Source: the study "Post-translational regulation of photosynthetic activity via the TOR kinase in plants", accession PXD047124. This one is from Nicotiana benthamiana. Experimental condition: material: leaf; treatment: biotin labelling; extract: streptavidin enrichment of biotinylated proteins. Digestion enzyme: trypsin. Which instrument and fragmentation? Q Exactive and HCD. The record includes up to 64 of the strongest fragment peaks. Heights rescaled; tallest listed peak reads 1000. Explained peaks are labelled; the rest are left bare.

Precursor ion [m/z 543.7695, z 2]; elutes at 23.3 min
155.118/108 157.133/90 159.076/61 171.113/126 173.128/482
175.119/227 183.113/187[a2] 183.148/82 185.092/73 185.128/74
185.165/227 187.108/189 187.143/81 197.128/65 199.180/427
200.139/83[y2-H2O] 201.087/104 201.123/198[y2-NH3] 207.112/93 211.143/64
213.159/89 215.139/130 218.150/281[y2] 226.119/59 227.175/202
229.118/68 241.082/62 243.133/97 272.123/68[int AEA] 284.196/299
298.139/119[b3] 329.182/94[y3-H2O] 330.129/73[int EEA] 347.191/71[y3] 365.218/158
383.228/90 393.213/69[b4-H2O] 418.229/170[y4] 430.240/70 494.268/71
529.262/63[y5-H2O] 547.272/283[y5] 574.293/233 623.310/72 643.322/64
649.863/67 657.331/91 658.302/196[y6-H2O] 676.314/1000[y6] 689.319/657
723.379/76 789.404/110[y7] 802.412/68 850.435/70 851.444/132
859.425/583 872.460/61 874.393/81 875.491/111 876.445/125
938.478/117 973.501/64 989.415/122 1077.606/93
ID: (-17.03)-QVSIEEAEAK
Confidence in the match: very high, 99%
Mods: cyclisation to pyroglutamate on the N-terminus
Monoisotopic mass: 1085.5241 Da
Precursor mass error: +0.3 ppm
Bond coverage: 6 of 9
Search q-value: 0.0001
Neutral mass: 1085.524 Da
Residues whose order the peaks leave open: Q1-S3, A9-K10